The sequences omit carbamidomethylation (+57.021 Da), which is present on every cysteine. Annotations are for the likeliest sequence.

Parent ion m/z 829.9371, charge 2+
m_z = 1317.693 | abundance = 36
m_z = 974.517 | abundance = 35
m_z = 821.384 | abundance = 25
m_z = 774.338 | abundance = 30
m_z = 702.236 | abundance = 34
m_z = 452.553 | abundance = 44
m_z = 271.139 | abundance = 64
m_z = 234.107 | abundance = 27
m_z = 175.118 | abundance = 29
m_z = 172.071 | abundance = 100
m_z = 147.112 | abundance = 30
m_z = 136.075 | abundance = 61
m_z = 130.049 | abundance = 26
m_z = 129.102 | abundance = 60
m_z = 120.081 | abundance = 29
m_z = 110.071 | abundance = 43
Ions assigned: [(129.102, "y1-H2O+"), (147.112, "y1+"), (172.071, "b2+"), (271.139, "b3+"), (974.517, "y8+"), (1317.693, "y11+")]
Candidate: GNVATEISIERNLDK
Confidence: highly likely
Other candidates: nothing close
Theoretical neutral mass: 1657.8635 Da | Mass error: -2.3 ppm | Explained intensity: 48% | Cleavages seen: 5 of 14 | Source protein: Apolipoprotein B (APOB, A0A3Q2HRX3) | Protein's organism: Equus caballus

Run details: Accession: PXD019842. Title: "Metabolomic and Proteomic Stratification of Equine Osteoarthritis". Origin (species): Equus caballus. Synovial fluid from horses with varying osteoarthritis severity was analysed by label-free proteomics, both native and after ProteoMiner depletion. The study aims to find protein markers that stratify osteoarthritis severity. Sample conditions: material: synovial fluid; extract: ProteoMiner depleted. Cleaved with trypsin. The mass spectrometer used for acquisition was Q Exactive.